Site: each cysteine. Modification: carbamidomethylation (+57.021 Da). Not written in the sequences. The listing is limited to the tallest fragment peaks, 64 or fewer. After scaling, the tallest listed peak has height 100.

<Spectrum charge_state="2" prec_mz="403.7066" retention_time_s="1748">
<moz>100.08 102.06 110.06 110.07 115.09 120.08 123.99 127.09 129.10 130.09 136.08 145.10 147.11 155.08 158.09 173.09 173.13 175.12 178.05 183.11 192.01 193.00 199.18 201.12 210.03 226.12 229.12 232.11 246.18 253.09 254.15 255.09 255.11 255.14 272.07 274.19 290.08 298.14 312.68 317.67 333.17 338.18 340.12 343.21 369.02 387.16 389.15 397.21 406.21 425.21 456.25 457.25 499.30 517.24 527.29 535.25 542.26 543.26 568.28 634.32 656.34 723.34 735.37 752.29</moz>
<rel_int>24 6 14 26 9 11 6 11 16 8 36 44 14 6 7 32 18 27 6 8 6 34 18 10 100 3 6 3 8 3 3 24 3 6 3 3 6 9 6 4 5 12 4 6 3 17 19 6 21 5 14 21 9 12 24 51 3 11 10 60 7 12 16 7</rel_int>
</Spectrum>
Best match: ATVECVK
How sure: 99%
Modified residues: only the fixed ones
Explained intensity: 34%
Bonds covered: 6 of 6
Taxon: Mus musculus
Observed mass: 805.399 Da
Matched peaks: y1 (147.11); y2 (246.18); y3 (406.21); y4 (535.25); y5 (634.32); y5++ (317.67); y6 (735.37); b2 (173.09); y1-H2O (129.10); y1-NH3 (130.09); y4-H2O (517.24); b2-H2O (155.08); b3-H2O (254.15); a2 (145.10); int. VEC (389.15); immonium E (102.06)

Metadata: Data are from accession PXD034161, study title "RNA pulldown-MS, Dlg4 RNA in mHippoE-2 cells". Source organism: Mus musculus. Conditions of this sample: strain: mHippoE-2; material: hippocampal cell line lysate; extract: RNA pulldown, streptavidin-agarose, biotin elution. Protein digestion was performed with trypsin. Instrument: Q Exactive HF.